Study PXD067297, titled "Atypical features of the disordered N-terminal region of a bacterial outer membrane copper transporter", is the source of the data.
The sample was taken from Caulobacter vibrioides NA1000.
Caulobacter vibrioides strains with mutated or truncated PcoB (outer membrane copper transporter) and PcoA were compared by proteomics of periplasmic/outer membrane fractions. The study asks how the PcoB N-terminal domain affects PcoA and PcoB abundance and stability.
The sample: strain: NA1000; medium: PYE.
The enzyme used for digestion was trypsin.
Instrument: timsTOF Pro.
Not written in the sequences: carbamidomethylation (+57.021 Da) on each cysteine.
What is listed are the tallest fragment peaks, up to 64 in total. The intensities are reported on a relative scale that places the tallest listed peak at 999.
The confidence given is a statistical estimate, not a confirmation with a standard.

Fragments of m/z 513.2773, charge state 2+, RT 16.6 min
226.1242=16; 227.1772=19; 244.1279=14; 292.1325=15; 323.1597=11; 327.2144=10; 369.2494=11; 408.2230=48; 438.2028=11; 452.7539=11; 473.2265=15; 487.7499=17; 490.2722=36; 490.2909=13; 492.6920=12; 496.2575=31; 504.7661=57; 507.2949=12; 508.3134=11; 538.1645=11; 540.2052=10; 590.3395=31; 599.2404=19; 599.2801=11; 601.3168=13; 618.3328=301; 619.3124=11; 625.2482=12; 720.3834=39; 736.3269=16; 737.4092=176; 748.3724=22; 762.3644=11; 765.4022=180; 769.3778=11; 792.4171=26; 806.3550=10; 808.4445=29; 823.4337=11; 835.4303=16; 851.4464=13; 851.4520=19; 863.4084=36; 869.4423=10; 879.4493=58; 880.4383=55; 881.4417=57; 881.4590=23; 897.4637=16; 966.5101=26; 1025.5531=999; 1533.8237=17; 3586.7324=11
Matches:
1. RLGYQFNK (secure)
Molecular formula: C47H72N14O12; Bonds covered: 6 of 7; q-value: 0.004; Protein match: Outer membrane protein (CCNA_03609, A0A0H3CCM9); Location: 70-77; Organism: Caulobacter vibrioides; Neutral mass: 1024.540 Da; Termini: one end was not made by the enzyme
Fragment assignments: 408.2230 = y3, 869.4423 = y7, 327.2144 = b3, 490.2722 = b4, 618.3328 = b5, 765.4022 = b6, 879.4493 = b7, 244.1279 = y2-NH3, 601.3168 = b5-NH3, 748.3724 = b6-NH3, 590.3395 = a5, 737.4092 = a6, 851.4520 = a7, 504.7661 = p-NH3++, 1025.5531 = p